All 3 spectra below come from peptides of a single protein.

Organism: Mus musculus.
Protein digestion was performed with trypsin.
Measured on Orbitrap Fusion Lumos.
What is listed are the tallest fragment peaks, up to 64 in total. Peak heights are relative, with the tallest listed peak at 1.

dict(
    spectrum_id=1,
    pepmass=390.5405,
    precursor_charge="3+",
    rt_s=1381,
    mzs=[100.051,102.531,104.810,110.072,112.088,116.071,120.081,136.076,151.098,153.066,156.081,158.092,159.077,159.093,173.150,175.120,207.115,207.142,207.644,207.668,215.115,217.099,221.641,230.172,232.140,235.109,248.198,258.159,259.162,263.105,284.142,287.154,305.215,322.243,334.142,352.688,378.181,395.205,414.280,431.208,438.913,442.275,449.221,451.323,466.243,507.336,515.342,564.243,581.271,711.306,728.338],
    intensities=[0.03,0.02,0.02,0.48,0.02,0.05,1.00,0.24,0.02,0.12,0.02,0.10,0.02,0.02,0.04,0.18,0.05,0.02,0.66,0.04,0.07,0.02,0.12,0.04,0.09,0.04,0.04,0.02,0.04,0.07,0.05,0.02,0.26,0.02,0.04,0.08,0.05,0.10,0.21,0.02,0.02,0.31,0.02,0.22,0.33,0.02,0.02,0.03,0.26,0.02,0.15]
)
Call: (tmtpro)-HFDAYGR
Confidence: 0.99
Competing matches: none in contention
Peak labels: 110.072: immonium H, 112.088: immonium R-NH3, 120.081: immonium F, 136.076: immonium Y, 158.092: y(1)-NH3, 175.120: y(1), 207.115: int(AY-CO), 215.115: y(2)-NH3, 221.641: b(1)++, 232.140: y(2), 235.109: int(AY), 263.105: int(FD), 305.215: cleaved tag, 334.142: int(FDA), 352.688: b(3)++, 378.181: y(3)-NH3, 395.205: y(3), 414.280: a(1), 442.275: b(1), 449.221: y(4)-NH3, 466.243: y(4), 564.243: y(5)-NH3, 581.271: y(5), 711.306: y(6)-NH3, 728.338: y(6)

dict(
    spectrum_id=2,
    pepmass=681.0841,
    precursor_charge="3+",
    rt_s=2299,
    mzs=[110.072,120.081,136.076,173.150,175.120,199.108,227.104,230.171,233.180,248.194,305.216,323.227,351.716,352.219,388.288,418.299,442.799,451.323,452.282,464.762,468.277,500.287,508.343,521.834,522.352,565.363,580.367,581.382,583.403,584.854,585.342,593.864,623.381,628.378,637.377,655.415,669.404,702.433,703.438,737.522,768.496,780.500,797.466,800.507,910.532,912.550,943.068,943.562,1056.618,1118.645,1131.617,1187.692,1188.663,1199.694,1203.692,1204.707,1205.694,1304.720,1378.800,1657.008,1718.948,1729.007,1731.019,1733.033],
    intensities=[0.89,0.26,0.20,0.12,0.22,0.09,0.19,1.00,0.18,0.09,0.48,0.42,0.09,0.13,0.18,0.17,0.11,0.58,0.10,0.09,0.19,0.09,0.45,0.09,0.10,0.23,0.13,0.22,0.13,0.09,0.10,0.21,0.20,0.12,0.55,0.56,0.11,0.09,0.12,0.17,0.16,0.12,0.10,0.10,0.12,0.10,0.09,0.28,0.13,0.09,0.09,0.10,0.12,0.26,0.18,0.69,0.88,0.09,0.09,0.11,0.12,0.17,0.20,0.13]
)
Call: (tmtpro)-K(tmtpro)FASSGSIFGK(tmtpro)
Confidence: 0.99
Competing matches: none in contention
Peak labels: 120.081: immonium F, 305.216: cleaved tag, 442.799: b(2)++, 451.323: y(1), 508.343: y(2), 521.834: b(4)++, 584.854: b(6)-H2O++, 585.342: b(6)-NH3++, 593.864: b(6)++, 628.378: b(7)-H2O++, 637.377: b(7)++, 655.415: y(3), 737.522: b(1), 768.496: y(4), 912.550: y(6), 1304.720: y(10)

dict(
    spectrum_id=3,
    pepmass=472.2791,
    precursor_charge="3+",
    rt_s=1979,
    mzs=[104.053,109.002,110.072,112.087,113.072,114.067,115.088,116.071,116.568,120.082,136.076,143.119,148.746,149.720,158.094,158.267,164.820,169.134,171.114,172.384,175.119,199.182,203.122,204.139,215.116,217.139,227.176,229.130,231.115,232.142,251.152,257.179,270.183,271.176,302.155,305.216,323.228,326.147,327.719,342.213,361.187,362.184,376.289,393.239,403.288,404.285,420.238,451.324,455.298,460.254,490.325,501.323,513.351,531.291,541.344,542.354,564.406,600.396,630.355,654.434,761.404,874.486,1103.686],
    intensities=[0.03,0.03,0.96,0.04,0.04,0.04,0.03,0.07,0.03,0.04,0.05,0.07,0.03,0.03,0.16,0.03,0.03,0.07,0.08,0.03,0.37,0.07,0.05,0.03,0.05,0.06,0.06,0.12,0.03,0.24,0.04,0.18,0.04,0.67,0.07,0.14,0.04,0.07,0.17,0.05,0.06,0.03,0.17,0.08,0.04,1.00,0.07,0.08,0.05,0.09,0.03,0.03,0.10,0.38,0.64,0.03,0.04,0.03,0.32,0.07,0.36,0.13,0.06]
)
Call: (tmtpro)-VHLMVAVEGR
Confidence: 0.99
Competing matches: none in contention
Peak labels: 104.053: immonium M, 110.072: immonium H, 112.087: immonium R-NH3, 143.119: int(VA-CO), 158.094: y(1)-NH3, 171.114: int(VA), 175.119: y(1), 203.122: int(MV-CO), 215.116: y(2)-NH3, 231.115: int(MV), 232.142: y(2), 251.152: int(HL), 270.183: int(VAV), 271.176: b(2)++, 302.155: int(MVA), 305.216: cleaved tag, 327.719: b(3)++, 361.187: y(3), 376.289: a(1), 393.239: b(4)++, 404.285: b(1), 460.254: y(4), 513.351: a(2), 531.291: y(5), 541.344: b(2), 630.355: y(6), 654.434: b(3), 761.404: y(7), 874.486: y(8)

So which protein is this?
Teneurin-4 (Tenm4, Q3UHK6).